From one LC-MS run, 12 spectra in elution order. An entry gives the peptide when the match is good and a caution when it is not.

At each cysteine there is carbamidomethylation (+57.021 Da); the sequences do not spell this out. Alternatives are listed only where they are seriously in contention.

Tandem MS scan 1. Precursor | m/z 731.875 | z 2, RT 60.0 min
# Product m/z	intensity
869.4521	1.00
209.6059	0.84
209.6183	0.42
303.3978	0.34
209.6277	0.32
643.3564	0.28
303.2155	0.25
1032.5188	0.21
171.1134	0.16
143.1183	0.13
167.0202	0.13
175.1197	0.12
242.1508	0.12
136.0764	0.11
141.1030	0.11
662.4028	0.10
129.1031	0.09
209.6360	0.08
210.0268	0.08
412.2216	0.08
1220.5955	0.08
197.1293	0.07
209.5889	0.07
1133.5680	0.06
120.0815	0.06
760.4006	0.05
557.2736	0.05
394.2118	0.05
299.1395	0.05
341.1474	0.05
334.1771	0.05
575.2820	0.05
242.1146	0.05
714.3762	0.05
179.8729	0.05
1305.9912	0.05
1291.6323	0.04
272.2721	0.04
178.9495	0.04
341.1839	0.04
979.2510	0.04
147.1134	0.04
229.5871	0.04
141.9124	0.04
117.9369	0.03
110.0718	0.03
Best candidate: GLASTYPEPQDKR isolated at M+1
Estimated probability: 99%
Peak assignments:
136.0764 → imm Y
143.1183 → a2
171.1134 → b2
175.1197 → y1
242.1508 → b3
303.2155 → y2
341.1474 → int PQD
412.2216 → b5-H2O
575.2820 → b6-H2O
643.3564 → y5
869.4521 → y7
1032.5188 → y8
1133.5680 → y9
1220.5955 → y10
1291.6323 → y11

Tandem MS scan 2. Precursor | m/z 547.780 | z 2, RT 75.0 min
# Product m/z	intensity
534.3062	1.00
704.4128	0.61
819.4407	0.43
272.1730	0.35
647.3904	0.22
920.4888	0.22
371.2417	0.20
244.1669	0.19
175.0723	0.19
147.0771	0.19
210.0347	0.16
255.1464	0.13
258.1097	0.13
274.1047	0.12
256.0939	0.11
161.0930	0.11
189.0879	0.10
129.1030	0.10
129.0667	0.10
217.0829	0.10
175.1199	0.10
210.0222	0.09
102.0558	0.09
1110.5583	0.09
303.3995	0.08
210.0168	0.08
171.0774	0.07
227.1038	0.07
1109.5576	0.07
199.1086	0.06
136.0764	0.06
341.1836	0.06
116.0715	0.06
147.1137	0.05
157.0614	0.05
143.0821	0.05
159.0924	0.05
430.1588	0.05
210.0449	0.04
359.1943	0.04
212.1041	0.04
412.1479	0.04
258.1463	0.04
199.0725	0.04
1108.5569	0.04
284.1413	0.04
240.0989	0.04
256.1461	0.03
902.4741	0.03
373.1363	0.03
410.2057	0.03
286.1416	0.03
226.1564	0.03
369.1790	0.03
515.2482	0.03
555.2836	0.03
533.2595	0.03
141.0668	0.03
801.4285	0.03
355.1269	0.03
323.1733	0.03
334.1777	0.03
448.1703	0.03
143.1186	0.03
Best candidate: SSTDGIYVPR
Estimated probability: 99%
Peak assignments:
136.0764 → imm Y
147.0771 → a2
157.0614 → b2-H2O
161.0930 → int ST-CO
171.0774 → int ST-H2O
175.0723 → b2
175.1199 → y1
189.0879 → int ST
199.0725 → int TD-H2O
217.0829 → int TD
255.1464 → y2-NH3
256.0939 → int TDG-H2O
258.1097 → b3-H2O
272.1730 → y2
274.1047 → int TDG
286.1416 → int DGI
334.1777 → int GIY
371.2417 → y3
373.1363 → b4-H2O
430.1588 → b5-H2O
448.1703 → b5
534.3062 → y4
647.3904 → y5
704.4128 → y6
801.4285 → y7-H2O
819.4407 → y7
902.4741 → y8-H2O
920.4888 → y8

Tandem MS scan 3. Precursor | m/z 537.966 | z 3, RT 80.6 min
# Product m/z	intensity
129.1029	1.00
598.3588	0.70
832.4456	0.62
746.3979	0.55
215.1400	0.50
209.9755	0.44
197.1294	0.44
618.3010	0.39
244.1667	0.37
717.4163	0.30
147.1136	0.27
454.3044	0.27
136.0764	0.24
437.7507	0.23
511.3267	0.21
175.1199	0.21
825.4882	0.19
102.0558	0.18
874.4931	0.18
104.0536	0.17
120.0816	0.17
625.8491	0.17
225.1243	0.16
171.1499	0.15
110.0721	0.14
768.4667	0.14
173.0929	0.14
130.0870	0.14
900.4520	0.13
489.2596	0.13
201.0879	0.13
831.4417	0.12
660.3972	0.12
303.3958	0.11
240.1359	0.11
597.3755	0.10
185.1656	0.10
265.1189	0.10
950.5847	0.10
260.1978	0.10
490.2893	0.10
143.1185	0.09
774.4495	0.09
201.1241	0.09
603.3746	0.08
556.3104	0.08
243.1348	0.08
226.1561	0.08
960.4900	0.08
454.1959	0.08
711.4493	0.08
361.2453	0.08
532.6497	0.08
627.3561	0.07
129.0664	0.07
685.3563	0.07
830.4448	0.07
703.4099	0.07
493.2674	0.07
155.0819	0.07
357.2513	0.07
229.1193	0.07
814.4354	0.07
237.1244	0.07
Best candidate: NKLAEETGGLSGPPLK isolated at M+1
Estimated probability: 99%
Peak assignments:
102.0558 → imm E
129.1029 → y1-H2O
130.0870 → y1-NH3
147.1136 → y1
260.1978 → y2
357.2513 → y3
454.3044 → y4
511.3267 → y5
556.3104 → b5
598.3588 → y6
685.3563 → b6
711.4493 → y7
768.4667 → y8
825.4882 → y9
900.4520 → b9

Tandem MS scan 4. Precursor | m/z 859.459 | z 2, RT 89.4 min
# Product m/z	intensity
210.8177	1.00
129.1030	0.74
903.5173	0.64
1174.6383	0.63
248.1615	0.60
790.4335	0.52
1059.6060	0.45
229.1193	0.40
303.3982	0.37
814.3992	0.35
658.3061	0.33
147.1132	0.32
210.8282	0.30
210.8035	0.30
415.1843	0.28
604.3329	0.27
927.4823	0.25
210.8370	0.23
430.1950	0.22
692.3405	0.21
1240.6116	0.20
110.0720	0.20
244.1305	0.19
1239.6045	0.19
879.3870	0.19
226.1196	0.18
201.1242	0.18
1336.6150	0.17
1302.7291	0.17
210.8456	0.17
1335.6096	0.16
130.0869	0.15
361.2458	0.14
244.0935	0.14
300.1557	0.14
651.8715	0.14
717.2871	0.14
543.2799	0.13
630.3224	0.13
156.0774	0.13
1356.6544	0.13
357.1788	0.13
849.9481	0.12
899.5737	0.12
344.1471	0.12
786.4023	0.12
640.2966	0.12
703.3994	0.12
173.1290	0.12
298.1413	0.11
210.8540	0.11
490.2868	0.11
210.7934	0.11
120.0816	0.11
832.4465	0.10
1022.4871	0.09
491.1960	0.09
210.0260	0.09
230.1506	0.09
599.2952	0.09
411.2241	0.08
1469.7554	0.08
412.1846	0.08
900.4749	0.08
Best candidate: LDADKDGVISVNEITK isolated at M+1
Estimated probability: 99%
Peak assignments:
129.1030 → y1-H2O
130.0869 → y1-NH3
147.1132 → y1
201.1242 → a2
229.1193 → b2
230.1506 → y2-H2O
244.0935 → int NE
244.1305 → int DK
248.1615 → y2
300.1557 → b3
357.1788 → int NEI
361.2458 → y3
415.1843 → b4
430.1950 → int DADK
490.2868 → y4
543.2799 → b5
604.3329 → y5
640.2966 → b6-H2O
651.8715 → y12(2+)
658.3061 → b6
703.3994 → y6
786.4023 → a8
790.4335 → y7
814.3992 → b8
849.9481 → p-H2O(2+)
903.5173 → y8
927.4823 → b9
1059.6060 → y10
1174.6383 → y11
1302.7291 → y12
1469.7554 → b14

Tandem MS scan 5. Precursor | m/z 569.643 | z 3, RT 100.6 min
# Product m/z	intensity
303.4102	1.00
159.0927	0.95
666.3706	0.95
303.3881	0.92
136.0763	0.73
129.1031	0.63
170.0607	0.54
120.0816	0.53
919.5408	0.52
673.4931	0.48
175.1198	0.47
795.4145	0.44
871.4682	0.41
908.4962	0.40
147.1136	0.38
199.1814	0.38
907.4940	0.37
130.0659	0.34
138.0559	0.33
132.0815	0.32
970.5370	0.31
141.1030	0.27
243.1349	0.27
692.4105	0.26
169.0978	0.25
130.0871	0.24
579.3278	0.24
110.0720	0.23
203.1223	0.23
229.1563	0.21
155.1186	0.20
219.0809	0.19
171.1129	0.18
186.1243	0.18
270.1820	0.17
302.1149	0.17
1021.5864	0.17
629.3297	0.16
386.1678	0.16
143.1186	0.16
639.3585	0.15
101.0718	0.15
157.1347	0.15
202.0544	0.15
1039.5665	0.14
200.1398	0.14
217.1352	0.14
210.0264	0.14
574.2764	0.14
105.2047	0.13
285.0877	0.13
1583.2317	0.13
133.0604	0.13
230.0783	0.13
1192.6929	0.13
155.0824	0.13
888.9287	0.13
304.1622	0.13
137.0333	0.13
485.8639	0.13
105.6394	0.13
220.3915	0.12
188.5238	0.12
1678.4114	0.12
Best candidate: WDNVGLLIEPHREK isolated at M+1
Estimated probability: 90%
Peak assignments:
110.0720 → imm H
129.1031 → y1-H2O
130.0871 → y1-NH3
147.1136 → y1
159.0927 → imm W
270.1820 → int VGL
302.1149 → b2
386.1678 → int DNVG
666.3706 → y5
795.4145 → y6
908.4962 → y7
1021.5864 → y8

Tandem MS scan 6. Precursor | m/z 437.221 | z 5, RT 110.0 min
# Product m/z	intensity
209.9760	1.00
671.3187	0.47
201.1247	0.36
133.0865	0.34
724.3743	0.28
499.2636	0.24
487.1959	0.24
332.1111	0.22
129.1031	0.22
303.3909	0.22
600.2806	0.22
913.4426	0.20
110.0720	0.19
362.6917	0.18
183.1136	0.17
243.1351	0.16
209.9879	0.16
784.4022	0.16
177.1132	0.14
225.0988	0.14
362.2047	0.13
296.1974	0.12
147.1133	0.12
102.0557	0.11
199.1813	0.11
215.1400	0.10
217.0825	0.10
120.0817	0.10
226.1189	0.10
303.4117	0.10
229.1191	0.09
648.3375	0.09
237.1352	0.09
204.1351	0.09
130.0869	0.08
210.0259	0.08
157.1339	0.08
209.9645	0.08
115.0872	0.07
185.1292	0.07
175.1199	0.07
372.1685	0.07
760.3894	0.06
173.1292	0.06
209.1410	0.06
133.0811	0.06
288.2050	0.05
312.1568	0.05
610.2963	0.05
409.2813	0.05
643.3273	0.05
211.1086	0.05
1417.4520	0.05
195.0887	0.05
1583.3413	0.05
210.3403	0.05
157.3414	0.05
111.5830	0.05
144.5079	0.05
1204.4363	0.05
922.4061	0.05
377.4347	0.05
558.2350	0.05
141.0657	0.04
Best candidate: SHFDLAIEVTDDLPQHGTGK isolated at M+2
Estimated probability: 99%
Peak assignments:
102.0557 → imm E
110.0720 → imm H
120.0817 → imm F
129.1031 → y1-H2O
130.0869 → y1-NH3
147.1133 → y1
204.1351 → y2
225.0988 → b2
332.1111 → int TDD
362.2047 → y4
362.6917 → y7(2+)
372.1685 → b3
487.1959 → b4
499.2636 → y5
600.2806 → b5
610.2963 → y6-NH3
671.3187 → b6
724.3743 → y7
784.4022 → b7
913.4426 → b8

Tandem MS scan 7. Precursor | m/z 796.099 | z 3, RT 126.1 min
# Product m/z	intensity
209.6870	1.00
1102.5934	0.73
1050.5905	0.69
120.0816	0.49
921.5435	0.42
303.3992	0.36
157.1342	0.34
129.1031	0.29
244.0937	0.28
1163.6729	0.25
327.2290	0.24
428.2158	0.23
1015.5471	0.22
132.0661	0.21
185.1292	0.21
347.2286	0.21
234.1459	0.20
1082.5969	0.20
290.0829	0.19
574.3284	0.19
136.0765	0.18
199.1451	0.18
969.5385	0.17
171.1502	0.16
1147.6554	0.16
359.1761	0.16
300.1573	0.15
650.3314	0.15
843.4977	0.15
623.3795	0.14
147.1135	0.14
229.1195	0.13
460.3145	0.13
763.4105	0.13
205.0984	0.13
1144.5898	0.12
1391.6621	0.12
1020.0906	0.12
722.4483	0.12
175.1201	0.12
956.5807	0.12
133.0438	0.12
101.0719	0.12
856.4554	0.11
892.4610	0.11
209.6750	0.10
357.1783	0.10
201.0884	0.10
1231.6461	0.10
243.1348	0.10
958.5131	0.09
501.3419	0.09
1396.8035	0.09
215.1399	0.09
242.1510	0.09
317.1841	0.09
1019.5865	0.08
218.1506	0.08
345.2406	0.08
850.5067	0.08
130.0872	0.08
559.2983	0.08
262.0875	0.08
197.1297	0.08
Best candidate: AEQQKLASIISAEGDAEAAGLLAK isolated at M+2
Estimated probability: 90%
Peak assignments:
101.0719 → imm Q
129.1031 → y1-H2O
130.0872 → y1-NH3
147.1135 → y1
201.0884 → b2
218.1506 → y2
501.3419 → y5
843.4977 → y9
856.4554 → b8
969.5385 → b9
1015.5471 → y11
1144.5898 → y12

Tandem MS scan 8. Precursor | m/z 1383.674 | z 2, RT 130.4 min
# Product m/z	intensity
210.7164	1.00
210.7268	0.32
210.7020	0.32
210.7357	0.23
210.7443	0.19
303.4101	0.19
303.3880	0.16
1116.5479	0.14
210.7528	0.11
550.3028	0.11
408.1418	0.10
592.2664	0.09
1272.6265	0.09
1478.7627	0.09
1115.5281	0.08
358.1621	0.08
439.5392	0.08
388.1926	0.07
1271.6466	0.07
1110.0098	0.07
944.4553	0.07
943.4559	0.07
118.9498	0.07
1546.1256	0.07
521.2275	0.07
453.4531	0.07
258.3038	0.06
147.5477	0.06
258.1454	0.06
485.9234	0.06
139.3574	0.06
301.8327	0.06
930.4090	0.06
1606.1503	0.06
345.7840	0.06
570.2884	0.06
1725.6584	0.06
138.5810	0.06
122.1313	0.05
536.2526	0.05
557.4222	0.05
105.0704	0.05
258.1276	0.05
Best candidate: IDEYLAWQQTNMGVATTEYFQQK isolated at M+2
Estimated probability: 80%
Peak assignments:
258.1454 → y2-NH3
358.1621 → b3
521.2275 → b4
550.3028 → y4
943.4559 → y7
944.4553 → y7 M+1
1115.5281 → y9
1271.6466 → y11

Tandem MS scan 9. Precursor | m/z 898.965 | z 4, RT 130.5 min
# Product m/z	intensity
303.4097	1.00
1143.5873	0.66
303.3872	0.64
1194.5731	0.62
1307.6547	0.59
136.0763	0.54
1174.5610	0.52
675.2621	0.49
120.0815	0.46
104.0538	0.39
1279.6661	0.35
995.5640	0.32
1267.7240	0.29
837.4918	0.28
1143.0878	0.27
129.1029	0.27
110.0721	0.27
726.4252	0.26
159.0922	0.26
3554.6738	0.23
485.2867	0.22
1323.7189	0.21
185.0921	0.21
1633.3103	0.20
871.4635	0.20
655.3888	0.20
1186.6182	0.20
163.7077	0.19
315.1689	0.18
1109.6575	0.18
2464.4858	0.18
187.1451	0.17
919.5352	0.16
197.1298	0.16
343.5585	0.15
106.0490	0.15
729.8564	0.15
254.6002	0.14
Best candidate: FWQGNREIYIPSPSWGNHVAIFEHAGLPVNR isolated at M+1
Estimated probability: 60%
Peak assignments:
110.0721 → imm H
120.0815 → imm F
136.0763 → imm Y
159.0922 → imm W
485.2867 → y4
655.3888 → y6
726.4252 → y7
1143.0878 → y21(2+)
1143.5873 → y21(2+) M+1
1194.5731 → b9
1279.6661 → a10
1307.6547 → b10
1323.7189 → y12

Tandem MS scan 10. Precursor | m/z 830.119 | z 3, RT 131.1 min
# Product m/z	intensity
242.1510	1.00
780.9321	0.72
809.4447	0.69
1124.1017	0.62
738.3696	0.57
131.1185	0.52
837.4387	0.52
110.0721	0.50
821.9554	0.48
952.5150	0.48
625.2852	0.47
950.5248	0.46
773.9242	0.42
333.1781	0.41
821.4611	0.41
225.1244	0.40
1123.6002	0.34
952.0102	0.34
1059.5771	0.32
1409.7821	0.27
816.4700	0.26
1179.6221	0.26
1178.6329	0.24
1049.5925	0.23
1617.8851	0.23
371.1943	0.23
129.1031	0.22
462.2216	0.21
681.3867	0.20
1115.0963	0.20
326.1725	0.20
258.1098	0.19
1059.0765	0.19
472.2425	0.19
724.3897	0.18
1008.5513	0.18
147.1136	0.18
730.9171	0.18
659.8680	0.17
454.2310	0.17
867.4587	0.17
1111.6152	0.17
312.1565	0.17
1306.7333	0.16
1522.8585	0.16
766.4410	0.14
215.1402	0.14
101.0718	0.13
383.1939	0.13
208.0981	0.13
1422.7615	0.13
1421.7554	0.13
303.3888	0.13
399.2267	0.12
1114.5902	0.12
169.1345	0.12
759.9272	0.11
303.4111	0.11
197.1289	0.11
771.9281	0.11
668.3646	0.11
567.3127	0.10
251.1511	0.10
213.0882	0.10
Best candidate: IQETLGLDPVDKEVIVLYEGEK isolated at M+1
Estimated probability: 99%
Peak assignments:
101.0718 → imm Q
129.1031 → y1-H2O
147.1136 → y1
169.1345 → int PV-CO
197.1289 → int PV
213.0882 → int DP
215.1402 → int TL
225.1244 → b2-NH3
242.1510 → b2
258.1098 → int QE
312.1565 → int DPV
326.1725 → int LDP
333.1781 → y3
371.1943 → b3
383.1939 → int GLDP
399.2267 → int LGLD
454.2310 → b4-H2O
462.2216 → y4
472.2425 → b4
567.3127 → b5-H2O
625.2852 → y5
668.3646 → int PVDKEV
738.3696 → y6
809.4447 → y14(2+)
837.4387 → y7
950.5248 → y8
952.0102 → y17(2+)
952.5150 → y17(2+) M+1
1008.5513 → y18(2+)
1049.5925 → y9
1059.0765 → y19(2+)
1059.5771 → y19(2+) M+1
1114.5902 → y20-H2O(2+)
1115.0963 → y20-H2O(2+) M+1
1123.6002 → y20(2+)
1124.1017 → y20(2+) M+1
1178.6329 → y10
1306.7333 → y11
1421.7554 → y12
1422.7615 → y12 M+1
1617.8851 → y14

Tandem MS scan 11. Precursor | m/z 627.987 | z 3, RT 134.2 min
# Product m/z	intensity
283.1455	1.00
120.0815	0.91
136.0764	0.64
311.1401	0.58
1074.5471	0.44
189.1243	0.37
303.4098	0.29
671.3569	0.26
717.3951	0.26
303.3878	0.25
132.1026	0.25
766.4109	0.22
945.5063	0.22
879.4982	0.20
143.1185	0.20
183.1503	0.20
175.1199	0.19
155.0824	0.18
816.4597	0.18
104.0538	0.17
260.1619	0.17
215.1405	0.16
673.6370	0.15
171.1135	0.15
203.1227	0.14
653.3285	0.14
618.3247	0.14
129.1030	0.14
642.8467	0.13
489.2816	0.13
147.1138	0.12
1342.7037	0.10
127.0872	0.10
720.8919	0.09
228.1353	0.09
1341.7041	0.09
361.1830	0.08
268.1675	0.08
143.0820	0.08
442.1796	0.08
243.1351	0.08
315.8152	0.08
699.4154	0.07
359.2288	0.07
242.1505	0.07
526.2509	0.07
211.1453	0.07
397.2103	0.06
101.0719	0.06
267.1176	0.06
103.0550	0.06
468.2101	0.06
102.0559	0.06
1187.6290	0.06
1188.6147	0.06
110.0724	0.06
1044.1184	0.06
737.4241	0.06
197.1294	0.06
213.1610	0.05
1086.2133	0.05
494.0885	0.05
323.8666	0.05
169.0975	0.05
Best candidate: FYMVGPIEEVVEKADR
Estimated probability: 99%
Peak assignments:
102.0559 → imm E
104.0538 → imm M
120.0815 → imm F
127.0872 → int GP-CO
136.0764 → imm Y
155.0824 → int GP
175.1199 → y1
183.1503 → int PI-CO
211.1453 → int PI
215.1405 → int IE-CO
243.1351 → int IE
268.1675 → int GPI
283.1455 → a2
311.1401 → b2
361.1830 → y3
397.2103 → int GPIE
442.1796 → b3
489.2816 → y4
618.3247 → y5
642.8467 → y11(2+)
671.3569 → y12(2+)
717.3951 → y6
720.8919 → y13(2+)
816.4597 → y7
945.5063 → y8
1074.5471 → y9
1187.6290 → y10
1341.7041 → y12
1342.7037 → y12 M+1

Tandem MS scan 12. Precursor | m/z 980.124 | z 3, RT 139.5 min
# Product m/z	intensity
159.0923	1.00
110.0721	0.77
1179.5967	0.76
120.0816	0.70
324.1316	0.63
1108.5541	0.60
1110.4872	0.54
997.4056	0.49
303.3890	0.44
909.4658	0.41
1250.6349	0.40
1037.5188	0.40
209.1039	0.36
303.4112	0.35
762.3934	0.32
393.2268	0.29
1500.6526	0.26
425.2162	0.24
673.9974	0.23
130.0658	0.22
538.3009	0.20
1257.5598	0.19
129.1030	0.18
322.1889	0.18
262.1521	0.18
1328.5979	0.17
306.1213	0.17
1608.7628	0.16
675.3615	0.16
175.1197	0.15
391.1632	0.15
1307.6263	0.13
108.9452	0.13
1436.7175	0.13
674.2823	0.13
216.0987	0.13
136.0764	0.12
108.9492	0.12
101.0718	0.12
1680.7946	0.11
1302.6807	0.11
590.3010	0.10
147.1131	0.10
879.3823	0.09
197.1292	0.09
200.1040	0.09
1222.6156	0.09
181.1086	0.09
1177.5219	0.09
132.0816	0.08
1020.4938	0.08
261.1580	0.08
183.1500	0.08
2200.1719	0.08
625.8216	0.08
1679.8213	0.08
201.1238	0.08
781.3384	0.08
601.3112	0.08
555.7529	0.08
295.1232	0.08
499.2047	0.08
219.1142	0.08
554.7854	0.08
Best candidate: DAHPCSLTDIFAGDWAAAQFSHLYSR isolated at M+2
Estimated probability: 99%
Peak assignments:
101.0718 → imm Q
110.0721 → imm H
120.0816 → imm F
136.0764 → imm Y
159.0923 → imm W
175.1197 → y1
181.1086 → int AH-CO
200.1040 → int AQ
201.1238 → int SL
209.1039 → int AH
219.1142 → int FA
262.1521 → y2
306.1213 → b3-H2O
324.1316 → b3
391.1632 → int FAGD
425.2162 → y3
499.2047 → b9(2+)
538.3009 → y4
554.7854 → y9(2+)
555.7529 → b10(2+)
590.3010 → y10(2+)
625.8216 → y11(2+)
674.2823 → int PCSLTD
675.3615 → y5
762.3934 → y6
781.3384 → b7
879.3823 → b16(2+)
909.4658 → y7
997.4056 → b9
1020.4938 → y8-NH3
1037.5188 → y8
1108.5541 → y9
1110.4872 → b10
1179.5967 → y10
1250.6349 → y11
1257.5598 → b11
1328.5979 → b12
1436.7175 → y12
1500.6526 → b14
1608.7628 → y14
1679.8213 → y15

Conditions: Material from Drosophila melanogaster was analysed. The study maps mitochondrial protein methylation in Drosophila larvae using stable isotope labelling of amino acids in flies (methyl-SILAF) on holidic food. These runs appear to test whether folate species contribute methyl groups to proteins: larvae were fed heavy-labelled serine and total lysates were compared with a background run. Enzymatic digestion was performed using trypsin. Precursors were fragmented using HCD.